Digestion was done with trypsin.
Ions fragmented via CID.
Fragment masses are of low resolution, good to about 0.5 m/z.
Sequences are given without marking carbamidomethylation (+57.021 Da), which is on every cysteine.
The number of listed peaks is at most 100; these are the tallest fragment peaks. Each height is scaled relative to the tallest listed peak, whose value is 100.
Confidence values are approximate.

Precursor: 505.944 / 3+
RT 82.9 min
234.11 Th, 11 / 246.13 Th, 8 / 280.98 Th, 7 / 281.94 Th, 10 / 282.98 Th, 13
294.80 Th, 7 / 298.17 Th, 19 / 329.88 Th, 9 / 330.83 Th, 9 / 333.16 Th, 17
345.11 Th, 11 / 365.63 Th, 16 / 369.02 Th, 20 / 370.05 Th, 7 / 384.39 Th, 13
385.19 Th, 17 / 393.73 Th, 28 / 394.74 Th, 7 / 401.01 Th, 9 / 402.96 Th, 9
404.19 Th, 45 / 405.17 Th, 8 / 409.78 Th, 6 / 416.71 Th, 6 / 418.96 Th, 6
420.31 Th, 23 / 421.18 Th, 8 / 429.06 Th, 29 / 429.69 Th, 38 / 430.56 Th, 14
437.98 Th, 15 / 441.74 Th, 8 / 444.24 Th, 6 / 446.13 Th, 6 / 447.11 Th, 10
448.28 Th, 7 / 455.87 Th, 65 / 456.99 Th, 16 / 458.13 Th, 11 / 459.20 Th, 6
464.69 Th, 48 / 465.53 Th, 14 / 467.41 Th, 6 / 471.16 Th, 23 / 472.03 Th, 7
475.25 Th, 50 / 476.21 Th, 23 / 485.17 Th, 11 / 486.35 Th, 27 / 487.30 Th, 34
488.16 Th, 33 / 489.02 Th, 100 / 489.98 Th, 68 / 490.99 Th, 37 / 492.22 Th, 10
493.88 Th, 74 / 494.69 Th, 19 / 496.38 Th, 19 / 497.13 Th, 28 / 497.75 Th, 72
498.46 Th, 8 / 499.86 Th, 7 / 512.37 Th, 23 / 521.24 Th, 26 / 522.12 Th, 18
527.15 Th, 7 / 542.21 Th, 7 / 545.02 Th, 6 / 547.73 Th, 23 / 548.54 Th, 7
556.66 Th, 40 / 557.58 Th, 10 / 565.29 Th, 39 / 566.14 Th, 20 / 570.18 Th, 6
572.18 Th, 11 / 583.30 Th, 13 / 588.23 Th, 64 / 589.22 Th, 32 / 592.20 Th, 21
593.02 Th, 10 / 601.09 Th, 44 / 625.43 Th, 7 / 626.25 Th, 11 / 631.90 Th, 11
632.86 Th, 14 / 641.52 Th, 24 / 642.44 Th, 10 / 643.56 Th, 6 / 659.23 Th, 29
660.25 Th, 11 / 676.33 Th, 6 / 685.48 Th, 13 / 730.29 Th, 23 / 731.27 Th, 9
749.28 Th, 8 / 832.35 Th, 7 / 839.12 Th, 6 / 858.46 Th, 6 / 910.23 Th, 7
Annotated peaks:
y2 234.11
y3 333.16
y4 404.19
y5 475.25
y6 588.23
y7 659.23
y8 730.29
y8++ 365.63
y9 858.46
y10++ 486.35
y12++ 565.29
y13++ 601.09
b5 545.02
b7++ 393.73
b9++ 464.69
b10++ 521.24
b11++ 556.66
b5-H2O 527.15
b9-H2O++ 455.87
y9++ or b8++ 429.69
y4 13C 405.17
y6 13C 589.22
y7 13C 660.25
y8 13C 731.27
Rank 1: EWASALQAAIAAVSK, confident, 99%
Formula: C68H110N18O21
Calculated monoisotopic mass: 1514.8093 Da
Share of listed intensity explained: 36%